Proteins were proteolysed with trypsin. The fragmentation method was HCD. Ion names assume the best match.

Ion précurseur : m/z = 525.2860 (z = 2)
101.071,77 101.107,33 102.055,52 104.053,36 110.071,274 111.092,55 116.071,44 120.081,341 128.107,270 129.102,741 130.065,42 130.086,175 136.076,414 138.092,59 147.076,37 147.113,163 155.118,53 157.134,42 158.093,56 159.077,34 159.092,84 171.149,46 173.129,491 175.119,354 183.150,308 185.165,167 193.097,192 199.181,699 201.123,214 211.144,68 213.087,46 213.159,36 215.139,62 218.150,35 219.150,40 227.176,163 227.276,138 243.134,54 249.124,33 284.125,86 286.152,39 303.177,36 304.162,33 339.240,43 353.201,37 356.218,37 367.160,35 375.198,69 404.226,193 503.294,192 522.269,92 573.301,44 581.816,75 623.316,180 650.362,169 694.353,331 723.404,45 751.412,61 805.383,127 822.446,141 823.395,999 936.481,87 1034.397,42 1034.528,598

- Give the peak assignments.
  102.055 -> E immonium | 120.081 -> F immonium | 158.093 -> y1-NH3 | 175.119 -> y1 | 199.181 -> a2 | 227.176 -> b2 | 286.152 -> y2-H2O | 304.162 -> y2 | 356.218 -> b3 | 375.198 -> y3 | 522.269 -> y4 | 623.316 -> y5 | 694.353 -> y6 | 805.383 -> y7-H2O | 823.395 -> y7 | 936.481 -> y8

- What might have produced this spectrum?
  LIEATFAER
Chance of being right: 99%

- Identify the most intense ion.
  That peak, m/z 823.395, is y7: the last 7 residues (EATFAER), charge 1+.

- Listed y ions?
  y1, y2, y3, y4, y5, y6, y7 and y8.

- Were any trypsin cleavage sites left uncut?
  Missed cleavages: none.

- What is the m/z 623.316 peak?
  m/z 623.316 is identified as y5, representing the last 5 residues (TFAER), charge 1+.